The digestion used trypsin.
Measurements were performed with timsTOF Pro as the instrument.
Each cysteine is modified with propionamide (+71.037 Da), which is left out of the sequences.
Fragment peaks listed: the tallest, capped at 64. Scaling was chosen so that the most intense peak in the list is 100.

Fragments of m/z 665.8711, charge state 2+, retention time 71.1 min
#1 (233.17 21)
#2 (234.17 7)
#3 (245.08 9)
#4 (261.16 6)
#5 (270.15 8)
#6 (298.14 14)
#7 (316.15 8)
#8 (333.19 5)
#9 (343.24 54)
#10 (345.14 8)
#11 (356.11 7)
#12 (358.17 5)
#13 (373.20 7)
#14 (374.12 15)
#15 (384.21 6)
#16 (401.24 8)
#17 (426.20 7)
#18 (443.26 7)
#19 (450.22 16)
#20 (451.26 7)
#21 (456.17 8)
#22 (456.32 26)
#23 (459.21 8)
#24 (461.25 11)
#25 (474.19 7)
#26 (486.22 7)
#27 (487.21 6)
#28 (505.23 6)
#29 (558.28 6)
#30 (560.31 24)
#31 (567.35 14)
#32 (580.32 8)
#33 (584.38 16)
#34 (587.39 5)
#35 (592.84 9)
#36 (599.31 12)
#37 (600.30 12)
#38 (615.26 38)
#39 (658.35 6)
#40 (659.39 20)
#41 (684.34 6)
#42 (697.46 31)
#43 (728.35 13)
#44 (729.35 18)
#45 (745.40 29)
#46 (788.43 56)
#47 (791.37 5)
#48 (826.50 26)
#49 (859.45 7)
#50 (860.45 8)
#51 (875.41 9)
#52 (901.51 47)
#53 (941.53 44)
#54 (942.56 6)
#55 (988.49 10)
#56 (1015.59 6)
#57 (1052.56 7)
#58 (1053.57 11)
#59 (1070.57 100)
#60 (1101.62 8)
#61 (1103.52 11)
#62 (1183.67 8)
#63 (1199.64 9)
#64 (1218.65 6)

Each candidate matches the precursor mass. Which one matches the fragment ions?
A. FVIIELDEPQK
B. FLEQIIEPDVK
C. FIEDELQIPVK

Candidate C. Ion matches (b and y): 1 for A, 4 for B and 12 for C.

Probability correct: 0.99
Annotated peaks: 233.17 is a2+; 245.08 is ED internal; 261.16 is b2+; 343.24 is y3+; 356.11 is EDE-H2O internal; 374.12 is EDE internal; 456.32 is y4+; 486.22 is DELQ internal; 487.21 is IEDE internal; 505.23 is b4+; 567.35 is y5-NH3+; 584.38 is y5+; 697.46 is y6+; 729.35 is b6-H2O+; 826.50 is y7+; 875.41 is b7+; 941.53 is y8+; 988.49 is b8+; 1052.56 is y9-H2O+; 1070.57 is y9+; 1183.67 is y10+
Likely also present: IDSILEVVQTGR, charge 2, m/z 665.38; its peaks: 316.15 is b3+; 333.19 is y3+; 461.25 is y4+; 560.31 is y5+; 659.39 is y6+; 788.43 is y7+; 901.51 is y8+